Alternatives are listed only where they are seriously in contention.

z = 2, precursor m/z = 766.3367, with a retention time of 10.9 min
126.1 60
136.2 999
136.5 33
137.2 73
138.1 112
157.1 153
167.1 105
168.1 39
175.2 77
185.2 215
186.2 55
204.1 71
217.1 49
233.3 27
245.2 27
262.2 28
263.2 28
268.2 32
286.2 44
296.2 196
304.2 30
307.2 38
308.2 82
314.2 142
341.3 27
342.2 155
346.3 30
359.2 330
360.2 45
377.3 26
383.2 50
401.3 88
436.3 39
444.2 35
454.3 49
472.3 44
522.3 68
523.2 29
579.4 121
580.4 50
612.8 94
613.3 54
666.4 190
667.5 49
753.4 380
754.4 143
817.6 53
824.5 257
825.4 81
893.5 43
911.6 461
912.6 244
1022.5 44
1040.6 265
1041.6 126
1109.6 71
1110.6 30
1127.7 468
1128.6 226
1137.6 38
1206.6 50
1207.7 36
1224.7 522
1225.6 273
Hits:
- SGYPSESASSGYPSR: near certain, 99%
Formula: C64H94N18O26
Theoretical neutral mass: 1530.6587 Da
Precursor mass error: +0.1 ppm
Bonds covered: 12 of 14
Source protein: Collagen alpha-1(IV) chain isoform X1 (LOC725926, A0A7M7G9D4)
Position in protein: 200-214
Organism: Apis mellifera
Observed mass: 1530.659 Da
Order not fixed by the main ion series: S1-Y3
Interpreted peaks:
Y immonium	136.2
y1-H2O+	157.1
y1+	175.2
y2-NH3+	245.2
y2+	262.2
b3+	308.2
y3-H2O+	341.3
y3-NH3+	342.2
y3+	359.2
y3+ M+1	360.2
y4+	522.3
y4+ M+1	523.2
y5+	579.4
y5+ M+1	580.4
y12++	612.8
y6+	666.4
y6+ M+1	667.5
y7+	753.4
y7+ M+1	754.4
y8+	824.5
y8+ M+1	825.4
y9-H2O+	893.5
y9+	911.6
y9+ M+1	912.6
y10-H2O+	1022.5
y10+	1040.6
y10+ M+1	1041.6
y11-H2O+	1109.6
y11+	1127.7
y11+ M+1	1128.6
y12-H2O+	1206.6
y12+	1224.7
y12+ M+1	1225.6

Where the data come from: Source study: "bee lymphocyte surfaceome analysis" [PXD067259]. Material from Apis mellifera was analysed. Recorded for this sample: material: hemocytes; extract: cell-surface tryptic shaving peptides. The protease used was trypsin. Spectra from Orbitrap Exploris 240, fragmentation method HCD. The fragment scans are low resolution (about ±0.5 m/z).